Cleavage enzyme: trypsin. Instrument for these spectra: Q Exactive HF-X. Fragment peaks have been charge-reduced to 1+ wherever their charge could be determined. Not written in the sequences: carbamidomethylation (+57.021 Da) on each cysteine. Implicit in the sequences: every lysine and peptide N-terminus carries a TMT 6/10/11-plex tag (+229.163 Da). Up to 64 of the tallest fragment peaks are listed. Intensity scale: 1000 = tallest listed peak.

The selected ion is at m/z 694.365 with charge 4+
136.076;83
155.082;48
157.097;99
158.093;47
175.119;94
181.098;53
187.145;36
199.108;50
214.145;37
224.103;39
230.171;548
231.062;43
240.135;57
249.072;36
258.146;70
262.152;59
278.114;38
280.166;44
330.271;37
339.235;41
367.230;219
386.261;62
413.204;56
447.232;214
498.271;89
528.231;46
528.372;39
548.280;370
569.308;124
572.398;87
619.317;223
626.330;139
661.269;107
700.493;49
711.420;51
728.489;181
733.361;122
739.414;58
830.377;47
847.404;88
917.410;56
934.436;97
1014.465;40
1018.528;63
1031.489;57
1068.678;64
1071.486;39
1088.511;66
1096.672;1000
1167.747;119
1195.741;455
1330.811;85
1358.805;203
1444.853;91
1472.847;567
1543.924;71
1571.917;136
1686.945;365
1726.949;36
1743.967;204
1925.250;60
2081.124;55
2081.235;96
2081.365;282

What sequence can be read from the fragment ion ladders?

Precursor neutral mass is 2773.431 Da (m/z 694.365, charge state 4+).

In the y series, reading runs from the C-terminus and begins at water plus a proton (19.018):
y1 175.119: +156.101 = R
y2 262.152: +87.033 = S
y4 447.232: +185.080 = possibly A + N, or G + Q
y5 548.280: +101.048 = T
y6 619.317: +71.037 = A
y7 733.361: +114.044 = N
y8 847.404: +114.043 = N
y9 934.436: +87.032 = S
y10 1031.489: +97.053 = P
y11 1088.511: +57.022 = G
Remaining mass between the last y ion and MH+: 1685.93 = a gap (residues unknown)

For the b series, read from the N-terminus and start from a proton (1.007):
b1 367.230: +366.223 = H with the terminal +229.16
b2 498.271: +131.041 = M
b3 569.308: +71.037 = A
b4 626.330: +57.022 = G
b5 739.414: +113.084 = L/I
b6 1096.672: +357.258 = K(+229.16)
b7 1195.741: +99.069 = V
b8 1358.805: +163.064 = Y
b9 1472.847: +114.042 = N
b10 1571.917: +99.070 = V
b11 1686.945: +115.028 = D
b12 1743.967: +57.022 = G

Sequence with mass gaps: HMAGLKVYNVDGPSNNAT<185.080>SR. Any L could be I.

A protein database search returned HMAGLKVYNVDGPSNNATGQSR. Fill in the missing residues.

- GQ: calculated 185.080, observed 185.080
Whole peptide: calculated 2773.434 Da, measured 2773.431.

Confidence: 99%
Fragment assignments: 136.08 is imm. Y, 155.08 is internal GP, 158.09 is y1-NH3, 175.12 is y1, 230.17 is cleaved tag, 262.15 is y2, 278.11 is internal YN, 339.24 is a1, 367.23 is b1, 447.23 is y4, 498.27 is b2, 528.37 is internal GLK, 548.28 is y5, 569.31 is b3, 619.32 is y6, 626.33 is b4, 711.42 is a5, 733.36 is y7, 739.41 is b5, 830.38 is y8-NH3, 847.40 is y8, 917.41 is y9-NH3, 934.44 is y9, 1014.47 is y10-NH3, 1018.53 is y17(2+), 1031.49 is y10, 1068.68 is a6, 1071.49 is y11-NH3, 1088.51 is y11, 1096.67 is b6, 1167.75 is a7, 1195.74 is b7, 1330.81 is a8, 1358.81 is b8, 1444.85 is a9, 1472.85 is b9, 1543.92 is a10, 1571.92 is b10, 1686.95 is b11, 1726.95 is b12-NH3, 1743.97 is b12